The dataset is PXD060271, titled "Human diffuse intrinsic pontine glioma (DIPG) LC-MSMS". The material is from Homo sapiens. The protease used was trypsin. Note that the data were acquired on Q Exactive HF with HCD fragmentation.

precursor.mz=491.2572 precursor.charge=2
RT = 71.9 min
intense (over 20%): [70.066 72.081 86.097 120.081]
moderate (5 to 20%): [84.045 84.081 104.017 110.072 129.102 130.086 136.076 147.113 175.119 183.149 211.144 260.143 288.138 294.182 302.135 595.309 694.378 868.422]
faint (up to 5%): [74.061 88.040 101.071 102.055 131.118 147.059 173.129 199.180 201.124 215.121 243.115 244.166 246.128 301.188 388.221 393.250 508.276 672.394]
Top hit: LC(+71.04)VSDVFK
Conf.: near certain, 99%
PTMs: propionamide on C2; Precursor mass error: -0.3 ppm; Bonds covered: 7 of 7; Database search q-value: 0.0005; From protein: HBS1-like protein (HBS1L, Q9Y450); Taxon: Homo sapiens; Measured neutral mass: 980.500 Da; Residues the ladder does not order: none
Assignments:
* 72.081 = Imm-V
* 84.081 = Imm-K-NH3
* 86.097 = Imm-L/I
* 88.040 = Imm-D
* 120.081 = Imm-F
* 129.102 = y1-H2O
* 130.086 = y1-NH3
* 147.113 = y1
* 246.128 = y4-NH3^2
* 260.143 = a2
* 288.138 = b2
* 294.182 = y2
* 302.135 = VSD internal
* 393.250 = y3
* 508.276 = y4
* 595.309 = y5
* 694.378 = y6
* 868.422 = y7